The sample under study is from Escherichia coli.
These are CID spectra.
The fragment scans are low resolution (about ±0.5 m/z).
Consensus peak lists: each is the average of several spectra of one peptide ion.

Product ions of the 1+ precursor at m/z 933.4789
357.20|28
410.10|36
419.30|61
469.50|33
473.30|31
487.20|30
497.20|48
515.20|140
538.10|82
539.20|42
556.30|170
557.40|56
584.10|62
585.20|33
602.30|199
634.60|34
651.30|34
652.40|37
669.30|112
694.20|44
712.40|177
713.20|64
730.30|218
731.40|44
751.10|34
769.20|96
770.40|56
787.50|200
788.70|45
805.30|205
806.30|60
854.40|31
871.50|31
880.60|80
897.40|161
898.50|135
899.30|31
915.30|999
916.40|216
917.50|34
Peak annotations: parent-H2O (915.30), b6 (730.30), b7 (787.50), b5 (602.30), b6-H2O (712.40), y5 (556.30), b4 (515.20), y6 (669.30), b7-H2O (769.20), y5 isotope (557.40), b6 isotope (731.40)
Candidate: YTLHSQGK
Match probability: 0.99
Mods: none
Matched intensity: 57%
Cleavages seen: 6 of 7
Protein: Phosphoenolpyruvate synthase (ppsA, P23538)
Position in protein: 350-357
Order not fixed by the main ion series: Y1-T2